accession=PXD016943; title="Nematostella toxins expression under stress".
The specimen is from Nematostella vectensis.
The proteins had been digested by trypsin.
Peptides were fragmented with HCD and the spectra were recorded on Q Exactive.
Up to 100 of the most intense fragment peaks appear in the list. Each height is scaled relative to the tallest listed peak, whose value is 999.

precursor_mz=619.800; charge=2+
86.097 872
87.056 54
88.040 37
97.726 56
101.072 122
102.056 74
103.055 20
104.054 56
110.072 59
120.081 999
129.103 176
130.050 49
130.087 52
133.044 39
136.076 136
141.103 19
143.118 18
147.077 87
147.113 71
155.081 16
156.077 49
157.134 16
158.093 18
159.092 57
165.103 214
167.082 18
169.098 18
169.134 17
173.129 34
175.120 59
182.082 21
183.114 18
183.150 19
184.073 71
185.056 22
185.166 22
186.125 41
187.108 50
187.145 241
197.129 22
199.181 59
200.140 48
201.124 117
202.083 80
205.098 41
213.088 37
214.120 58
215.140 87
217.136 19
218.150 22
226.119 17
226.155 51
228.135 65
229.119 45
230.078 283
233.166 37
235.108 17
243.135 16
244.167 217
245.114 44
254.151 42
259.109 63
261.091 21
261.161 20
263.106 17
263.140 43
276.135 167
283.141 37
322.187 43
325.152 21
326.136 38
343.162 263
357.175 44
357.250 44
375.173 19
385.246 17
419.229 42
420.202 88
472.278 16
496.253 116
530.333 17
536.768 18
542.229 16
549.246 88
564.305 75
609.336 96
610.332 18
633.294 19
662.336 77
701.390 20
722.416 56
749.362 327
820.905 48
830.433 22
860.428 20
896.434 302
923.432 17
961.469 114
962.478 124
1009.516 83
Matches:
- NDLFSLEGGMR - high, 99%
Molecular formula: C52H83N15O18S; Monoisotopic mass: 1237.5761 Da; Backbone bonds with an ion: 7 of 10; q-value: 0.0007; Protein's organism: Nematostella vectensis; Residues the ladder does not order: N1-D2, G8-M10
Assignments: imm(F) (120.081); imm(L/I) (86.097); y7 (749.362); y8 (896.434); b2 (230.078); b3 (343.162); internal SL (201.124); y9-H2O^2 (496.253); y5 (549.246); y4 (420.202); internal LE-CO (215.140); y9 (1009.516); a2 (202.083); y6 (662.336); imm(E) (102.056); y1 (175.120); imm(M) (104.054); a1 (87.056); internal DL (229.119); internal LEGG (357.175); b3-NH3 (326.136); internal LF-CO (233.166); imm(D) (88.040); internal SL-CO (173.129); b3-H2O (325.152); internal LF (261.161); y1-NH3 (158.093); internal SL-H2O (183.114); internal FS (235.108); internal LE (243.135)